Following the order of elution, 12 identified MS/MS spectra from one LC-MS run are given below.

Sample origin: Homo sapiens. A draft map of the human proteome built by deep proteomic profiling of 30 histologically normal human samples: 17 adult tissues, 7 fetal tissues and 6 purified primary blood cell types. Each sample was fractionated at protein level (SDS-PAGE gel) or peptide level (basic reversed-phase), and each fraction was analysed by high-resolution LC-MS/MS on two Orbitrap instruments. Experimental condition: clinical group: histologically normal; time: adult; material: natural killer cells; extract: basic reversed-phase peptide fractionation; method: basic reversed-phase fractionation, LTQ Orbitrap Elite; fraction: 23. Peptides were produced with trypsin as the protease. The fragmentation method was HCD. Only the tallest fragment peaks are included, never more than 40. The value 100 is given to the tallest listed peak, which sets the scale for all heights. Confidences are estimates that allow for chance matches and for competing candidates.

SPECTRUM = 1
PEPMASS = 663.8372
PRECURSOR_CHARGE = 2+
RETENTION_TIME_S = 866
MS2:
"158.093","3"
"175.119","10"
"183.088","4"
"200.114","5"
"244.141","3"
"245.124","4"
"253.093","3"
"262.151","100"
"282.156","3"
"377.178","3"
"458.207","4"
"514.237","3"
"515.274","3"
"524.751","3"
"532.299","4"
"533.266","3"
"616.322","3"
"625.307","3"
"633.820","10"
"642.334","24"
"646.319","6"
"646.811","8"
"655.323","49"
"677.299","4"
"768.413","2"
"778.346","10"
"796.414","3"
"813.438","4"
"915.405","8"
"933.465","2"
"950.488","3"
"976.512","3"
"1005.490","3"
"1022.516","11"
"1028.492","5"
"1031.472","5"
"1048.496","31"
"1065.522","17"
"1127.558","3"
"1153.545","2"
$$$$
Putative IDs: {"[Carbamyl]-RVLHTYHDSR": "99%"}
Fragment assignments: y_1 at 175.119; y_2 at 262.151; y_3 at 377.178; y_4 at 514.237; y_5 at 677.299; y_6 at 778.346; y_7 at 915.405; y_7^2+ at 458.207; y_8 at 1028.492; y_9 at 1127.558; b_1 at 200.114; b_6 at 813.438; b_7 at 950.488; b_8 at 1065.522; b_8^2+ at 533.266; y_1-NH3 at 158.093; y_2-H2O at 244.141; y_2-NH3 at 245.124; b_2-NH3 at 282.156; b_4-NH3 at 532.299; b_6-NH3 at 796.414; b_7-NH3 at 933.465; b_8-NH3 at 1048.496; b_8-NH3^2+ at 524.751; prec-NH3^2+ at 655.323; HD internal at 253.093

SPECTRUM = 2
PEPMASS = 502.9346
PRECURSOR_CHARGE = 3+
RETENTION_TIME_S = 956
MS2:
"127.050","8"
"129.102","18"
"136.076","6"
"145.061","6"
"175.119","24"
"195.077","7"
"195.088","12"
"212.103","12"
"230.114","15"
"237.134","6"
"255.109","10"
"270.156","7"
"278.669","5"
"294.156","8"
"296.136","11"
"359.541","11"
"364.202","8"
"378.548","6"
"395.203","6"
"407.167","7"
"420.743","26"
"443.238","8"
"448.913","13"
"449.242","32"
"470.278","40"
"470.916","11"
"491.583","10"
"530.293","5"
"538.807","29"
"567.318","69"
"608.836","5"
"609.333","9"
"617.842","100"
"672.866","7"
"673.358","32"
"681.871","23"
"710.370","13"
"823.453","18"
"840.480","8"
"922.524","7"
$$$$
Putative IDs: {"[Carbamyl]-TQTGHVLGNPQRR": "99%"}
Fragment assignments: y_1 at 175.119; y_4^2+ at 278.669; y_6^2+ at 364.202; y_7 at 840.480; y_7^2+ at 420.743; y_8^2+ at 470.278; y_9^2+ at 538.807; y_10^2+ at 567.318; y_10^3+ at 378.548; y_11^2+ at 617.842; y_12^2+ at 681.871; b_1 at 145.061; y_4-NH3^2+ at 270.156; y_6-NH3 at 710.370; y_7-NH3 at 823.453; y_8-NH3 at 922.524; y_9-NH3^2+ at 530.293; y_11-H2O^2+ at 608.836; y_11-NH3^2+ at 609.333; y_12-H2O^2+ at 672.866; y_12-NH3^2+ at 673.358; b_2-H2O at 255.109; GH internal at 195.088; NP internal at 212.103; QT internal at 230.114; HV internal at 237.134; GHV internal at 294.156; TGH internal at 296.136; TGHV internal at 395.203

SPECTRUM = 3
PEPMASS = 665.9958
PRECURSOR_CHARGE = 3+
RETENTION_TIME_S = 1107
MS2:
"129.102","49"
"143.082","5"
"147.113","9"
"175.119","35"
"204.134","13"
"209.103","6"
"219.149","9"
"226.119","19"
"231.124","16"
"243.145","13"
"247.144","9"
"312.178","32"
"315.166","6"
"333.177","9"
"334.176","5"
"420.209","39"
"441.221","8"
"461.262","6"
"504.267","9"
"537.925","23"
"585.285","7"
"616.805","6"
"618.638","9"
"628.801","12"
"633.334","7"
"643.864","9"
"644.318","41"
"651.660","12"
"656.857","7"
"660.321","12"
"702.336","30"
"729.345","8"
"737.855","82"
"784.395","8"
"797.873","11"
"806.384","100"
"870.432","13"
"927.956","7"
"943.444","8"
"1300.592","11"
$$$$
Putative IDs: {"[Carbamyl]-VNKHAFSGGRDTIEEHR": "99%"}
Fragment assignments: y_1 at 175.119; y_2 at 312.178; y_3 at 441.221; y_6 at 784.395; y_10^2+ at 585.285; y_11^2+ at 628.801; y_12^2+ at 702.336; y_13^2+ at 737.855; y_14^2+ at 806.384; y_14^3+ at 537.925; y_15^2+ at 870.432; y_16^3+ at 618.638; b_1 at 143.082; y_13-NH3^2+ at 729.345; y_14-NH3^2+ at 797.873; b_4-H2O at 504.267; prec-NH3^3+ at 660.321; HA internal at 209.103; NK internal at 243.145

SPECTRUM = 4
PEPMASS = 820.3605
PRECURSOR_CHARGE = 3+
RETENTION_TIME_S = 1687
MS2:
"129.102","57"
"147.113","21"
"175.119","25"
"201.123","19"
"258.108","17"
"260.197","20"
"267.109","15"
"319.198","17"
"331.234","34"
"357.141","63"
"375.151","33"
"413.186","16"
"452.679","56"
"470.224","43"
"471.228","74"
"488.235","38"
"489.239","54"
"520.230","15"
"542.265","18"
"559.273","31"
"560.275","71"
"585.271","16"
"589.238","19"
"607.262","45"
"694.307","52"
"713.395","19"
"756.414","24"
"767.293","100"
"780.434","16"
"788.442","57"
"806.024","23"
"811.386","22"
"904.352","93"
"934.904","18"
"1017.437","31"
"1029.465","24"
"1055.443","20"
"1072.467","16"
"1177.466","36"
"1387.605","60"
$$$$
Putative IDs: {"[Carbamyl]-KYQEHEDVPIC[Carbamidomethyl]IHC[Carbamidomethyl]SAGC[Carbamidomethyl]GR": "90%"}
Fragment assignments: y_1 at 175.119; y_5 at 520.230; y_6 at 607.262; y_7 at 767.293; y_8 at 904.352; y_8^2+ at 452.679; y_9 at 1017.437; y_10 at 1177.466; y_10^2+ at 589.238; y_12 at 1387.605; y_12^2+ at 694.307; b_8 at 1072.467; b_9^2+ at 585.271; b_8-NH3 at 1055.443; QE internal at 258.108; EH internal at 267.109

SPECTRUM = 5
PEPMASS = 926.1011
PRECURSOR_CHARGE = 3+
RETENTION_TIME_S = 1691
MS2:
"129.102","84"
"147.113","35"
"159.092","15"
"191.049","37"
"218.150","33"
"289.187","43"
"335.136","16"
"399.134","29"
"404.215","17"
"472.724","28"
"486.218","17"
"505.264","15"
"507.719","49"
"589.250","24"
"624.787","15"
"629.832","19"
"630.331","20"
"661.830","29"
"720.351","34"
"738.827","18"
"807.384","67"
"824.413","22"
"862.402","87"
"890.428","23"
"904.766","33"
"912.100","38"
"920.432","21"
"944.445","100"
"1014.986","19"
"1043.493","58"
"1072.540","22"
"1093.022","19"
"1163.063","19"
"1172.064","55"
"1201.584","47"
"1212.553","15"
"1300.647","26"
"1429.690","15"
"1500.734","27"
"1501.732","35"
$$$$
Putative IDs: {"[Carbamyl]-M[Oxidation]DKSAVGHEYVAEVEKHSSQTDAAK": "99%"}
Fragment assignments: y_1 at 147.113; y_2 at 218.150; y_3 at 289.187; y_4 at 404.215; y_5 at 505.264; y_7 at 720.351; y_8 at 807.384; y_9 at 944.445; y_9^2+ at 472.724; y_10 at 1072.540; y_11 at 1201.584; y_12 at 1300.647; y_13 at 1429.690; y_14 at 1500.734; y_18^2+ at 1014.986; y_19^2+ at 1043.493; y_20^2+ at 1093.022; y_22^2+ at 1172.064; y_23^3+ at 824.413; b_1 at 191.049; b_9^2+ at 507.719; b_10^2+ at 589.250; b_13^2+ at 738.827; y_1-H2O at 129.102; y_22-H2O^2+ at 1163.063; prec-CH4SO^3+ at 904.766; prec-NH3^3+ at 920.432; y_14 M+1 at 1501.732

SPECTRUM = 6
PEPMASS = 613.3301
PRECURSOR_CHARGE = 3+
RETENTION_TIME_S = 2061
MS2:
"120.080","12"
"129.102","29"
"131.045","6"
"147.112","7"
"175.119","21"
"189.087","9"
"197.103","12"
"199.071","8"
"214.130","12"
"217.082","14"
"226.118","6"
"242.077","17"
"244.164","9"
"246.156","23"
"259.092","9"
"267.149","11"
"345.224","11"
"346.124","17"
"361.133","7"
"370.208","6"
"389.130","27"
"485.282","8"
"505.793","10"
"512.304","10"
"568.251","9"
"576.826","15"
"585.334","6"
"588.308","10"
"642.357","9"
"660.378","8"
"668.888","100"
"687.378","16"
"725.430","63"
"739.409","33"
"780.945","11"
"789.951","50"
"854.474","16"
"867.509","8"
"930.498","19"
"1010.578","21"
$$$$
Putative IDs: {"[Carbamyl]-SEELLAERKPGPLEAR": "99%"}
Fragment assignments: y_1 at 175.119; y_2 at 246.156; y_5 at 585.334; y_6 at 642.357; y_7 at 739.409; y_7^2+ at 370.208; y_8 at 867.509; y_9^2+ at 512.304; y_10^2+ at 576.826; y_12^2+ at 668.888; y_13^2+ at 725.430; y_14^2+ at 789.951; y_15^2+ at 854.474; b_1 at 131.045; b_3 at 389.130; y_12-NH3^2+ at 660.378; y_14-H2O^2+ at 780.945; b_2-H2O at 242.077; a_3 at 361.133; EE internal at 259.092; AERK internal at 485.282

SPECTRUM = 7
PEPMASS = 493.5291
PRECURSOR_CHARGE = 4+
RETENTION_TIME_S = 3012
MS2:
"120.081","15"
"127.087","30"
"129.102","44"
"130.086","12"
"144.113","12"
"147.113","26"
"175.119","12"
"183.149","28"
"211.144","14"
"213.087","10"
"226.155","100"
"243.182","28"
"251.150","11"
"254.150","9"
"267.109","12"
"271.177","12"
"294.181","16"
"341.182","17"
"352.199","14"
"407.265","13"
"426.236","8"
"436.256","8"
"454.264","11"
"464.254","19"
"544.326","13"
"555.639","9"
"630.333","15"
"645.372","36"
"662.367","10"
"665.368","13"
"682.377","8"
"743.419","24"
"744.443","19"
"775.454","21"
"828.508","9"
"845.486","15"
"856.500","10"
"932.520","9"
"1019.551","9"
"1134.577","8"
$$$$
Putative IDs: {"[Carbamyl]-KVPDKLLDSSTVTHLFK": "99%"}
Fragment assignments: y_1 at 147.113; y_2 at 294.181; y_3 at 407.265; y_4 at 544.326; y_5 at 645.372; y_6 at 744.443; y_7 at 845.486; y_8 at 932.520; y_9 at 1019.551; y_10 at 1134.577; b_2 at 271.177; y_1-H2O at 129.102; y_1-NH3 at 130.086; b_2-NH3 at 254.150; b_2-H2O^2+ at 127.087; a_1 at 144.113; a_2 at 243.182; PDK internal at 341.182; THL internal at 352.199; PDKL internal at 454.264; PDKLLD internal at 682.377; immonium F at 120.081

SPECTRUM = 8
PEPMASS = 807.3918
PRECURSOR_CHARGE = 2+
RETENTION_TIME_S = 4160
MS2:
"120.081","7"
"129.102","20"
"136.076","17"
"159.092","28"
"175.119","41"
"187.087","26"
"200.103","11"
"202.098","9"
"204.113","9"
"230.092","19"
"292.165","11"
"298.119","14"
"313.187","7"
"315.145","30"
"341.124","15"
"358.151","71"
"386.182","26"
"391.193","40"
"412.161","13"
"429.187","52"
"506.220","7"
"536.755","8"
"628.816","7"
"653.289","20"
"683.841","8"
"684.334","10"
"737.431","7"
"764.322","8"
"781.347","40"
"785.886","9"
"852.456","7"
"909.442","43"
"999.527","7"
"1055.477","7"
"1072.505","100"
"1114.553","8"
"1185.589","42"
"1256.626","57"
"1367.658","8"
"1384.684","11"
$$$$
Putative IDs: {"[Carbamyl]-WQAIYKQFDTDR": "99%"}
Fragment assignments: y_1 at 175.119; y_3 at 391.193; y_4 at 506.220; y_5 at 653.289; y_6 at 781.347; y_7 at 909.442; y_8 at 1072.505; y_8^2+ at 536.755; y_9 at 1185.589; y_10 at 1256.626; y_10^2+ at 628.816; y_11 at 1384.684; b_1 at 230.092; b_2 at 358.151; b_3 at 429.187; y_6-NH3 at 764.322; y_8-NH3 at 1055.477; y_11-NH3 at 1367.658; y_11-H2O^2+ at 683.841; y_11-NH3^2+ at 684.334; b_2-NH3 at 341.124; b_3-NH3 at 412.161; a_1 at 202.098; QA internal at 200.103; YK internal at 292.165; QAI internal at 313.187; immonium F at 120.081; immonium Y at 136.076; immonium W at 159.092

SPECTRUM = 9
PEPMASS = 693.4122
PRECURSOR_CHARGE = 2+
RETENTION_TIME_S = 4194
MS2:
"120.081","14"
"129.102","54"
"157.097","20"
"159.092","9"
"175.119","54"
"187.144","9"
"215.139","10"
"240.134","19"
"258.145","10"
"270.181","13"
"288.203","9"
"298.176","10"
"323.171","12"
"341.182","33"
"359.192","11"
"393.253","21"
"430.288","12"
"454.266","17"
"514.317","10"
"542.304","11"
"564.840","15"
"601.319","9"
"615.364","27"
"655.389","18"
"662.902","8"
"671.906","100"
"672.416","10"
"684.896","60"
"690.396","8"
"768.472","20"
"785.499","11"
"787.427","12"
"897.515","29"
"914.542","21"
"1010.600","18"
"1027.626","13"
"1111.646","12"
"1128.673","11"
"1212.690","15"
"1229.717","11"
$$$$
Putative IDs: {"[Carbamyl]-LTTLELLEVRR": "99%"}
Fragment assignments: y_1 at 175.119; y_3 at 430.288; y_5 at 672.416; y_6 at 785.499; y_6^2+ at 393.253; y_7 at 914.542; y_8 at 1027.626; y_8^2+ at 514.317; y_9 at 1128.673; y_9^2+ at 564.840; y_10 at 1229.717; y_10^2+ at 615.364; b_1 at 157.097; b_2 at 258.145; b_3 at 359.192; b_5 at 601.319; y_4-NH3 at 542.304; y_5-NH3 at 655.389; y_6-NH3 at 768.472; y_7-NH3 at 897.515; y_8-NH3 at 1010.600; y_9-NH3 at 1111.646; y_10-NH3 at 1212.690; b_2-H2O at 240.134; b_3-H2O at 341.182; b_4-H2O at 454.266; a_1 at 129.102; prec-NH3^2+ at 684.896; TL-CO internal at 187.144; TL internal at 215.139

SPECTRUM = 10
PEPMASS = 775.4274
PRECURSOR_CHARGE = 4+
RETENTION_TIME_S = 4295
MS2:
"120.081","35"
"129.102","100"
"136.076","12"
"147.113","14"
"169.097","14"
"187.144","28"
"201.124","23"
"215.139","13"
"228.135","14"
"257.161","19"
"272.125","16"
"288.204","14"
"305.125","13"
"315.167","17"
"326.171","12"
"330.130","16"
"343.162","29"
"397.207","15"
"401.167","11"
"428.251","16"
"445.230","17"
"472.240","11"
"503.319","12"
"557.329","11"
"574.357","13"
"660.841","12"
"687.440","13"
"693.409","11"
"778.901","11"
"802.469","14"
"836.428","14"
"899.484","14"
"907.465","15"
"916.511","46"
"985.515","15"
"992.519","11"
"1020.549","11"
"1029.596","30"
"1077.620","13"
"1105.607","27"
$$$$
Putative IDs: {"TLKDVLNDSENKAQVSLNVLNDLAKVEK via the M+1 peak": "90%"}
Fragment assignments: y_1 at 147.113; y_4 at 503.319; y_5 at 574.357; y_6 at 687.440; y_7 at 802.469; y_8 at 916.511; y_9 at 1029.596; b_2 at 215.139; b_5 at 557.329; b_8 at 899.484; b_14^2+ at 778.901; b_18^2+ at 985.515; y_1-H2O at 129.102; a_2 at 187.144; QVS internal at 315.167; LND internal at 343.162; QVSL internal at 428.251

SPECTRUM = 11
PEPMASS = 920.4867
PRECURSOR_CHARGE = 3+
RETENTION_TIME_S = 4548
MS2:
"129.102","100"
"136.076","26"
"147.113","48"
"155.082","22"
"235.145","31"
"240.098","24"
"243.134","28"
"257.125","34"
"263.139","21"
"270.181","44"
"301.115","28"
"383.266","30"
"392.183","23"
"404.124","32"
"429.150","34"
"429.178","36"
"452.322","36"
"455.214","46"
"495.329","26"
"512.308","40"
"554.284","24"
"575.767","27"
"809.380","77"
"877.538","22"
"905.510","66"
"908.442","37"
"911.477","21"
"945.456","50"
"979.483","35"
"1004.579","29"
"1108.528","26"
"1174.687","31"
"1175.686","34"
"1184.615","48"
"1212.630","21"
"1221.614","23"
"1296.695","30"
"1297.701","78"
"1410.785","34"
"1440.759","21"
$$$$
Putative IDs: {"[Carbamyl]-KPLLPYTPGSDVAGVIEAVGDNASAFK": "90%"}
Fragment assignments: y_1 at 147.113; y_8 at 809.380; y_9 at 908.442; y_10 at 979.483; y_11 at 1108.528; y_12 at 1221.614; b_4 at 495.329; b_11 at 1212.630; y_1-H2O at 129.102; GVI internal at 270.181; DNA internal at 301.115; immonium Y at 136.076

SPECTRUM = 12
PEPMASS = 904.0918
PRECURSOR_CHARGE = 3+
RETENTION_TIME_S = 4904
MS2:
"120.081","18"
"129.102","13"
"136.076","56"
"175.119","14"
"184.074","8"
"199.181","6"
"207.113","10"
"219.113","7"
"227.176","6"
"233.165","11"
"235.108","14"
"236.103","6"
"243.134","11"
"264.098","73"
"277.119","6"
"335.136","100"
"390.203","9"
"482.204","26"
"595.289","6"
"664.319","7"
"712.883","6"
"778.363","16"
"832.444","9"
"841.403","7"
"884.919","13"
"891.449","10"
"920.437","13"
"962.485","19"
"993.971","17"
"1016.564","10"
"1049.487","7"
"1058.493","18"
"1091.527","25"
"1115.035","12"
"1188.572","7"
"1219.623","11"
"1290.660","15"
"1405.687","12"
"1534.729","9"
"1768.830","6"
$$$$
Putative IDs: {"[Carbamyl]-GYAFIEFASFEDAKEALNSC[Carbamidomethyl]NKR": "99%"}
Fragment assignments: y_1 at 175.119; y_5 at 664.319; y_6 at 778.363; y_7 at 891.449; y_8 at 962.485; y_9 at 1091.527; y_10 at 1219.623; y_11 at 1290.660; y_12 at 1405.687; y_13 at 1534.729; y_14^2+ at 841.403; y_15 at 1768.830; y_15^2+ at 884.919; y_16^2+ at 920.437; y_17^2+ at 993.971; y_18^2+ at 1058.493; y_19^2+ at 1115.035; y_20^2+ at 1188.572; b_2 at 264.098; b_3 at 335.136; b_4 at 482.204; b_5 at 595.289; y_18-H2O^2+ at 1049.487; a_2 at 236.103; YA-CO internal at 207.113; AF internal at 219.113; YA internal at 235.108; IE internal at 243.134; EF internal at 277.119; FIE internal at 390.203; immonium F at 120.081; immonium Y at 136.076